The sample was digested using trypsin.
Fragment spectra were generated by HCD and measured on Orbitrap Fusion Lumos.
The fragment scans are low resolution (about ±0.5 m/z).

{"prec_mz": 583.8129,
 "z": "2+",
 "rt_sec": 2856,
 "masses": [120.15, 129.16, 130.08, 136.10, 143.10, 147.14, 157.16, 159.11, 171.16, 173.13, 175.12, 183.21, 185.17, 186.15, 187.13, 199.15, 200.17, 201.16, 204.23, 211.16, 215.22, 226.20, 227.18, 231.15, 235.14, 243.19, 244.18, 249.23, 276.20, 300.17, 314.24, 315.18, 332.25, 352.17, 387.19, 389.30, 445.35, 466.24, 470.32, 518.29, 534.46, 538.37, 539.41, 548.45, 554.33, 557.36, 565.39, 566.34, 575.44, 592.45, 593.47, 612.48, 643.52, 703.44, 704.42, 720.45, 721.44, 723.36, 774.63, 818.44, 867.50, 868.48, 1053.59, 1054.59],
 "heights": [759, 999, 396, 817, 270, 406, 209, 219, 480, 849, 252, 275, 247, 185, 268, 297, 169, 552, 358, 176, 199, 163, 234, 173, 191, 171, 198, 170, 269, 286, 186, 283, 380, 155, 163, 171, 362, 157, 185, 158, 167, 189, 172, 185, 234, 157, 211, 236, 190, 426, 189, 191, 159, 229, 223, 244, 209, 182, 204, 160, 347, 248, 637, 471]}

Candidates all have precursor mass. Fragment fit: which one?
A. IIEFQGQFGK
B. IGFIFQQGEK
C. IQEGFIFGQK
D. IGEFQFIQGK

D fits best. How many b and y ions does each candidate match? 6 for A, 4 for B, 5 for C and 11 for D.

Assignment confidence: 0.99
Explained peaks:
m/z 147.14: y1
m/z 204.23: y2
m/z 332.25: y3
m/z 445.35: y4
m/z 592.45: y5
m/z 720.45: y6
m/z 867.50: y7
m/z 1053.59: y9
m/z 171.16: b2
m/z 300.17: b3
m/z 129.16: y1-H2O
m/z 187.13: y2-NH3
m/z 314.24: y3-H2O
m/z 315.18: y3-NH3
m/z 703.44: y6-NH3
m/z 557.36: b5-H2O
m/z 818.44: b7-NH3
m/z 143.10: a2
m/z 120.15: imm F
m/z 593.47: y5 iso1
m/z 868.48: y7 iso1
m/z 1054.59: y9 iso1